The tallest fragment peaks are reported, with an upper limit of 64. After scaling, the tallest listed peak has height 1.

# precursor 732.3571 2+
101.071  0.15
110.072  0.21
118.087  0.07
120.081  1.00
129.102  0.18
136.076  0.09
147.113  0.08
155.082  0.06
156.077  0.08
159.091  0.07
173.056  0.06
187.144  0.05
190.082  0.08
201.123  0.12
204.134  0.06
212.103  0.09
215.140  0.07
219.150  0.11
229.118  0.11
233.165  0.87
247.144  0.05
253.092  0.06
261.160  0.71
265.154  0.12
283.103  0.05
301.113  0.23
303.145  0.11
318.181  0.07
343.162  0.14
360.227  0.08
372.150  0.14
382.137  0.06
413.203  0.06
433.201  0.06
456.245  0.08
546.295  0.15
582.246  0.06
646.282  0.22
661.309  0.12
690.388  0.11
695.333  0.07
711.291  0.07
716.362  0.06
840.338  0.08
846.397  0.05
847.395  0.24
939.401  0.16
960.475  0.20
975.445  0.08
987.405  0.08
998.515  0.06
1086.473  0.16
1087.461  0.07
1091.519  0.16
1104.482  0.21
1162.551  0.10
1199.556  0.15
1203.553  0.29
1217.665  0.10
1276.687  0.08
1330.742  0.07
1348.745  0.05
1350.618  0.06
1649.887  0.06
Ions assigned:
118.09  y1+
265.15  y2+
646.28  y5+
846.40  y7+
975.45  y8+
1104.48  y9+
1203.55  y10+
1350.62  y11+
261.16  b2+
360.23  b3+
1199.56  b10+
247.14  y2-H2O+
1086.47  y9-H2O+
233.17  a2+
201.12  SI internal
229.12  VE internal
253.09  HD internal
382.14  HDE internal
110.07  imm(H)
120.08  imm(F)
Interpretation: IFVEESIHDEFV, 50%; alternatively LFVEESIHDEFV, 50%
The sequence fits with Ile and with Leu.

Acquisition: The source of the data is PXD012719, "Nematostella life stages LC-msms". The sample was obtained from Nematostella vectensis. The peptides come from proteins digested with trypsin. Acquisition was done on Q Exactive. Fragments with a clear isotope pattern were recalculated as singly charged ions.